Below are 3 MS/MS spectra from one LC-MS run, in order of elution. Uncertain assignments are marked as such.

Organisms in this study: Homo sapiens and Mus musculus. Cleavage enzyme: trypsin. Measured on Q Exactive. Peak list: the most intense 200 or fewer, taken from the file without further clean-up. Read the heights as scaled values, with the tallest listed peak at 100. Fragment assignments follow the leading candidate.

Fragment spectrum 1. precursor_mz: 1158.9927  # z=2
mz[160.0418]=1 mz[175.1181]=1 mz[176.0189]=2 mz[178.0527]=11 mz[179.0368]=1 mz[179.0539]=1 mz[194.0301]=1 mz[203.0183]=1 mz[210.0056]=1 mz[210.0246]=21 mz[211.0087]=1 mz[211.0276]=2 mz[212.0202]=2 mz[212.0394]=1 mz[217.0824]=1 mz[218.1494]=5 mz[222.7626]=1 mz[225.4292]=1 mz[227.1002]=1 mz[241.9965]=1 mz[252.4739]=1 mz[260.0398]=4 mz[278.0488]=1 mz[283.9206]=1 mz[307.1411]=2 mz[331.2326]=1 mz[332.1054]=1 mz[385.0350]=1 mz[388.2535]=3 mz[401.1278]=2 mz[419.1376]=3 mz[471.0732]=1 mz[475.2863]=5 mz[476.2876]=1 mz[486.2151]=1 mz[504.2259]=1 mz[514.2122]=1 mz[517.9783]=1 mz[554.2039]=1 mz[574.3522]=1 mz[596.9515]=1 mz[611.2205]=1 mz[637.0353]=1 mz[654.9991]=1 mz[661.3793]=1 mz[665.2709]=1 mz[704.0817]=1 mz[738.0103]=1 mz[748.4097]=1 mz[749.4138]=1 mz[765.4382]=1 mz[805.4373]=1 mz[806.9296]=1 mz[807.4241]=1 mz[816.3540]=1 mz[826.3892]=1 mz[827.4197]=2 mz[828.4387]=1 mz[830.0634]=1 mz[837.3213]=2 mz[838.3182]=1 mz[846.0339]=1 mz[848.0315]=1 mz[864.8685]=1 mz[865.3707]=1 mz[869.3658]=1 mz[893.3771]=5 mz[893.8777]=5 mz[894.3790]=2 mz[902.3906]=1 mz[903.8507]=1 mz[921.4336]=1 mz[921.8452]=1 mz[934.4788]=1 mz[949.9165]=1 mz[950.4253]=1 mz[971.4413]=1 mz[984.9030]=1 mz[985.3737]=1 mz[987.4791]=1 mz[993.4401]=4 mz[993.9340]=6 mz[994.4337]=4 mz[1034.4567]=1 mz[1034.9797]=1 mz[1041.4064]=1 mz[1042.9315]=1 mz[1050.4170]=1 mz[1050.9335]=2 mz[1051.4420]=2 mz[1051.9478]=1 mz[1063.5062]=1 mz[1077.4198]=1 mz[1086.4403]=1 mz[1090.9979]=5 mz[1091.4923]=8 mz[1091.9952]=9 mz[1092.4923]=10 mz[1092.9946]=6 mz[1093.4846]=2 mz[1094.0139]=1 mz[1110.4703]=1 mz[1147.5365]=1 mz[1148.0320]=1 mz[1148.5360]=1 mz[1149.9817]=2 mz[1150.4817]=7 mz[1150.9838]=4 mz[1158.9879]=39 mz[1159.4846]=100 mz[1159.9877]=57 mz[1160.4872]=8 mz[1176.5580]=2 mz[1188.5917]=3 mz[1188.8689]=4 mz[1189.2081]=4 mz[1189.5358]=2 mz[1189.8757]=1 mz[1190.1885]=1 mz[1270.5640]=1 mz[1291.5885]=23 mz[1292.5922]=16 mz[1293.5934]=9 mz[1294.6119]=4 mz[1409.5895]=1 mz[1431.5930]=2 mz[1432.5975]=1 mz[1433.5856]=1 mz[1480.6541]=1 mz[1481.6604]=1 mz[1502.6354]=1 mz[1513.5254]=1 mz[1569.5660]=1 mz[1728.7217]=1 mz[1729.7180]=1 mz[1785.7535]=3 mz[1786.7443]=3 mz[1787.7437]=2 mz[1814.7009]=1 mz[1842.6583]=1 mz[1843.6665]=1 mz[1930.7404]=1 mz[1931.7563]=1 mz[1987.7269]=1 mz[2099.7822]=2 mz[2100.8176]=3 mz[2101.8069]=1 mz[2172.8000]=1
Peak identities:
218.15 y2
331.23 y3
388.25 y4
475.29 y5
574.35 y6
661.38 y7
748.41 y8
805.44 y9
934.48 y10
1063.51 y11
1431.59 y14
1502.64 y15
816.35 y16²⁺
1728.72 y17
864.87 y17²⁺
1785.75 y18
893.38 y18²⁺
949.92 y19²⁺
993.44 y20²⁺
1050.93 y21²⁺
217.08 b2
332.11 b3
419.14 b4
1569.57 b15
1842.66 b18
401.13 b4-H2O
514.21 b5-H2O
1814.70 a18
1149.98 precursor-H2O²⁺
1150.48 precursor-NH3²⁺
1158.99 precursor²⁺
476.29 y5 isotope
865.37 y17²⁺ isotope
893.88 y18²⁺ isotope
894.38 y18²⁺ 2nd isotope
950.43 y19²⁺ isotope
993.93 y20²⁺ isotope
994.43 y20²⁺ 2nd isotope
1051.44 y21²⁺ isotope
1051.95 y21²⁺ 2nd isotope
1150.98 precursor-NH3²⁺ isotope
1159.48 precursor²⁺ isotope
1159.99 precursor²⁺ 2nd isotope
1160.49 precursor²⁺ 3rd isotope
1432.60 y14 isotope
1729.72 y17 isotope
1786.74 y18 isotope
1787.74 y18 2nd isotope
1843.67 b18 isotope
Interpretation: SEDSIGPEAGC[Carbamidomethyl]EEEGSSVSGLAK with a sodium ion in place of a proton (+21.982 Da); the site is not settled 0.90
Protein: Clustered mitochondria protein homolog (Cluh, Q5SW19) | Residues: 655-677 | Observed mass: 2315.971 Da

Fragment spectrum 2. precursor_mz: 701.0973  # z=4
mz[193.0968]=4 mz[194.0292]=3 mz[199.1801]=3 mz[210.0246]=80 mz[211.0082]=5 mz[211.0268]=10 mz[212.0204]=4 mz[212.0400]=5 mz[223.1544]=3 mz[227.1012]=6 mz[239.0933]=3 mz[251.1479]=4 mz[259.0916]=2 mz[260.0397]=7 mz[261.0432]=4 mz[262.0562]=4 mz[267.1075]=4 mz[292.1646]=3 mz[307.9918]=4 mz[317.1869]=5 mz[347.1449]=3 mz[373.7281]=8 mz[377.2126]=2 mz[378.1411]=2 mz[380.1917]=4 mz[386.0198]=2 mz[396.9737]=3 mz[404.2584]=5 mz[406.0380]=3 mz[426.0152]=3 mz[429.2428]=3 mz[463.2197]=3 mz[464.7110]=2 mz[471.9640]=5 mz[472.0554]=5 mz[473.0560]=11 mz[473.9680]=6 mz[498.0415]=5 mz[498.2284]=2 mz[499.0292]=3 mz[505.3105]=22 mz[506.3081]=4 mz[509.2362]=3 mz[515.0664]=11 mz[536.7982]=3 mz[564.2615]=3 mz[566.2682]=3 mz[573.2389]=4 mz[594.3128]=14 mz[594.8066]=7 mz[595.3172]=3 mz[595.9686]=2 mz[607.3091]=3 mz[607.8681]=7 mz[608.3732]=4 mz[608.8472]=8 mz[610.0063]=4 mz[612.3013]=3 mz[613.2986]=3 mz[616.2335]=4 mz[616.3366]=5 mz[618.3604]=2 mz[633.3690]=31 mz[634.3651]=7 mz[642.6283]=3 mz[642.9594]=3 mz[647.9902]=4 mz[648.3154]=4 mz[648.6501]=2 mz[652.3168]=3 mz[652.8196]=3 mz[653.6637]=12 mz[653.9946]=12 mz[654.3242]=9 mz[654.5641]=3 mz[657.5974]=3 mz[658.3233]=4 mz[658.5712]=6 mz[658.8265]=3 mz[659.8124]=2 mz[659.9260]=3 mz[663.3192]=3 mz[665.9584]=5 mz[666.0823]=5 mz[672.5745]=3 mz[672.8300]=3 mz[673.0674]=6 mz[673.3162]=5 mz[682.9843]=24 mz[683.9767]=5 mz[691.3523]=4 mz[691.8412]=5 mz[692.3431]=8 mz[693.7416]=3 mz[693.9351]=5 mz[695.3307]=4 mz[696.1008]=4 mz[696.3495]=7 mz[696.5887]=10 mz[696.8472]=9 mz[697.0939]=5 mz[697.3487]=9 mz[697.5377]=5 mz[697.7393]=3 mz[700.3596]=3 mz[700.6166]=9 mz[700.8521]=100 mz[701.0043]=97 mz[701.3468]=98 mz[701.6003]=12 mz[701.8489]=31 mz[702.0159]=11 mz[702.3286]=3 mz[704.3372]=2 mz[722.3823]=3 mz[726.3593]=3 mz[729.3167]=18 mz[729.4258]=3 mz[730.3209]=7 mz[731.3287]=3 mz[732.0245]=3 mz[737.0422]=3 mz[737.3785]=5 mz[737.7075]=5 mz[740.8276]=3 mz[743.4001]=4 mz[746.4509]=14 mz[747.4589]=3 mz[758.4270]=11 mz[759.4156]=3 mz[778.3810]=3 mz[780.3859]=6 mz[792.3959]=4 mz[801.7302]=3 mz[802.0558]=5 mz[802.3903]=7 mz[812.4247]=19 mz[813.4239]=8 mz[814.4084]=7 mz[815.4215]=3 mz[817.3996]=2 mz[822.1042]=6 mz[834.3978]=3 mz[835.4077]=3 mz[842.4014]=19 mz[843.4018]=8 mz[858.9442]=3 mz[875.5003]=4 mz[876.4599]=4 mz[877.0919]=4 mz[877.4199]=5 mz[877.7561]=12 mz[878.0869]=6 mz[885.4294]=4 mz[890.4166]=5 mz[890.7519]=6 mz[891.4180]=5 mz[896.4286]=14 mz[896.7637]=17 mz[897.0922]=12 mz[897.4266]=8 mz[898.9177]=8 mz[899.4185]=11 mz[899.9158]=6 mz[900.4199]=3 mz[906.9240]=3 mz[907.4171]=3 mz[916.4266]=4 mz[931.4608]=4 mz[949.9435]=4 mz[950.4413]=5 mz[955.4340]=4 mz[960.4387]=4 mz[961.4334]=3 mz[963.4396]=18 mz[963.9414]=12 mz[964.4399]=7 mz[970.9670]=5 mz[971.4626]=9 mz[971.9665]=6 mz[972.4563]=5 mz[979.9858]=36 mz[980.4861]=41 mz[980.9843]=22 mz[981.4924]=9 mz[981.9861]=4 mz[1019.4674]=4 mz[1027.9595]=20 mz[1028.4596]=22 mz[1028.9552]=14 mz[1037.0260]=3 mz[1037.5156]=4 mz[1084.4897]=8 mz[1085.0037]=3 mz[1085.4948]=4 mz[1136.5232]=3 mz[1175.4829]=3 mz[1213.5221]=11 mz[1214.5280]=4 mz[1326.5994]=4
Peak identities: none made
Interpretation: not identified
Observed mass: 2800.360 Da

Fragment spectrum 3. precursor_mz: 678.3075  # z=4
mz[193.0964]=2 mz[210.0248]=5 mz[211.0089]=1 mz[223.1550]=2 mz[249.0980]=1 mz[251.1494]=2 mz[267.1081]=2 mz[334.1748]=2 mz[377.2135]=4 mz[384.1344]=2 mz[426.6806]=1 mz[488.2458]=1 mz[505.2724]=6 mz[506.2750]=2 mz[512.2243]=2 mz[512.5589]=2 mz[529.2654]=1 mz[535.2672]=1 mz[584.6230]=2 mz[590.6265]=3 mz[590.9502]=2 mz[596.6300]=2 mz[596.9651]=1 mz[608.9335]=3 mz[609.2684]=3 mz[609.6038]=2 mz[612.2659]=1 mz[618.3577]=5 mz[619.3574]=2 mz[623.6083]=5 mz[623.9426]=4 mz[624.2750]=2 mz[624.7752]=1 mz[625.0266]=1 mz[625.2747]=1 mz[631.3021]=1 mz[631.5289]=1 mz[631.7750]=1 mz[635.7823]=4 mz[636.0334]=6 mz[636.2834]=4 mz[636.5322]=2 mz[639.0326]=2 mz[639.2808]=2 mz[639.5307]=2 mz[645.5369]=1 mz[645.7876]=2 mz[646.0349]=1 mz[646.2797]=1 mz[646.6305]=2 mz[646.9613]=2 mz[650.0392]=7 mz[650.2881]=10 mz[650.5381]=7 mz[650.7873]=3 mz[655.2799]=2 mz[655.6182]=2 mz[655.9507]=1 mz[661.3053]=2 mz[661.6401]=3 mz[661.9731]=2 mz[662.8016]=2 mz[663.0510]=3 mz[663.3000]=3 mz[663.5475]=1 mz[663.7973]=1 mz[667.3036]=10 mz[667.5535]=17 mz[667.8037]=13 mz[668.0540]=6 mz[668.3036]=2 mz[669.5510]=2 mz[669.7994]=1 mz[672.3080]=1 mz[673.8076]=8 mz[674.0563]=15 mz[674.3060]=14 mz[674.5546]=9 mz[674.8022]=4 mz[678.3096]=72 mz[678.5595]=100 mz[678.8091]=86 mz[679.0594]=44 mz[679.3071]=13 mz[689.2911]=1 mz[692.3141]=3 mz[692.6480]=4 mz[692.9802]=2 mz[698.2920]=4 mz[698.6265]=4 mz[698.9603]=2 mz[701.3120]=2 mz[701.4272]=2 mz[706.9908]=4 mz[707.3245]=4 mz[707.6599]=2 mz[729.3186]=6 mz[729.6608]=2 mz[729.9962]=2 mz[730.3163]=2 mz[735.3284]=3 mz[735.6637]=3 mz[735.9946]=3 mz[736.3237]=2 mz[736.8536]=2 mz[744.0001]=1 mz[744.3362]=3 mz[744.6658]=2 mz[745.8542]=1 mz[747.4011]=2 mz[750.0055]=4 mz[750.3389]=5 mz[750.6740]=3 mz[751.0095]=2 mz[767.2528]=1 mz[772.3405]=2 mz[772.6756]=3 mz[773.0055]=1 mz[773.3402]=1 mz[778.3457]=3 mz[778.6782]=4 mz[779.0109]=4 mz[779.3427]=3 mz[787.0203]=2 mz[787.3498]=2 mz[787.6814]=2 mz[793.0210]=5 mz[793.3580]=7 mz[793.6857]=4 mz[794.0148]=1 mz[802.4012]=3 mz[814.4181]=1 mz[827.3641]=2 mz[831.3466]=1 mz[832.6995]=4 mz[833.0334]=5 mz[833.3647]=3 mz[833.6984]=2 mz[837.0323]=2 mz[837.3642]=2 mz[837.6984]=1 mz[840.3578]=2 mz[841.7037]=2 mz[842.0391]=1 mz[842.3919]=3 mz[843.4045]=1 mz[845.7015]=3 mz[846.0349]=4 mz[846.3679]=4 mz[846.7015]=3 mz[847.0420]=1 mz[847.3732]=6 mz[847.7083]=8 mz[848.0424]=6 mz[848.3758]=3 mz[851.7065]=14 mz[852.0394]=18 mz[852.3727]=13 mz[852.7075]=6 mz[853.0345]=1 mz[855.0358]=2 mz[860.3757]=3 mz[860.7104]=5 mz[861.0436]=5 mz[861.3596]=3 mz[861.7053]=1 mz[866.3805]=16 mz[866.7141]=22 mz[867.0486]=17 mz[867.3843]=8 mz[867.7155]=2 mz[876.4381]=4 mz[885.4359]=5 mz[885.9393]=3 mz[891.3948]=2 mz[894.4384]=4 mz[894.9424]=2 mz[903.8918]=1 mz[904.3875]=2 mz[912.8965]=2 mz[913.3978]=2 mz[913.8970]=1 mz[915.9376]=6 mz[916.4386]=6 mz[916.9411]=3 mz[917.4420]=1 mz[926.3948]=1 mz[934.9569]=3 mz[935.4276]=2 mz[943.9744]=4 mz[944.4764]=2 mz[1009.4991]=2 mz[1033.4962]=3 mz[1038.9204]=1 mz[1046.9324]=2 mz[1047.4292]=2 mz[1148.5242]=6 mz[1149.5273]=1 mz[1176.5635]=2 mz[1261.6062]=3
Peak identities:
377.21 y3
505.27 y4
618.36 y5
747.40 y6
876.44 y7
1176.56 y9
623.61 y15³⁺
661.31 y16³⁺
706.99 y17³⁺
750.01 y18³⁺
793.02 y19³⁺
847.37 y20³⁺
635.78 y20⁴⁺
866.38 y21³⁺
650.04 y21⁴⁺
334.17 b3
729.32 b6
512.22 b13³⁺
612.27 b15³⁺
655.28 b16³⁺
1046.93 b17²⁺
698.29 b17³⁺
488.25 y4-NH3
926.39 y15-NH3²⁺
673.81 precursor-H2O⁴⁺
674.06 precursor-NH3⁴⁺
678.31 precursor⁴⁺
506.28 y4 isotope
512.56 b13³⁺ isotope
619.36 y5 isotope
623.94 y15³⁺ isotope
624.28 y15³⁺ 2nd isotope
636.03 y20⁴⁺ isotope
636.28 y20⁴⁺ 2nd isotope
636.53 y20⁴⁺ 3rd isotope
650.29 y21⁴⁺ isotope
650.54 y21⁴⁺ 2nd isotope
650.79 y21⁴⁺ 3rd isotope
655.62 b16³⁺ isotope
655.95 b16³⁺ 2nd isotope
661.64 y16³⁺ isotope
661.97 y16³⁺ 2nd isotope
674.31 precursor-NH3⁴⁺ isotope
674.55 precursor-NH3⁴⁺ 2nd isotope
674.80 precursor-NH3⁴⁺ 3rd isotope
678.56 precursor⁴⁺ isotope
678.81 precursor⁴⁺ 2nd isotope
679.06 precursor⁴⁺ 3rd isotope
698.63 b17³⁺ isotope
698.96 b17³⁺ 2nd isotope
707.32 y17³⁺ isotope
707.66 y17³⁺ 2nd isotope
730.32 b6 isotope
750.34 y18³⁺ isotope
750.67 y18³⁺ 2nd isotope
751.01 y18³⁺ 3rd isotope
793.36 y19³⁺ isotope
793.69 y19³⁺ 2nd isotope
794.01 y19³⁺ 3rd isotope
847.71 y20³⁺ isotope
848.04 y20³⁺ 2nd isotope
848.38 y20³⁺ 3rd isotope
866.71 y21³⁺ isotope
867.05 y21³⁺ 2nd isotope
867.38 y21³⁺ 3rd isotope
1047.43 b17²⁺ isotope
Interpretation: LGYEEHIPGQTRDWNEELQTTR with a calcium ion in place of two protons (+37.947 Da); the site is not settled 0.90
Observed mass: 2709.201 Da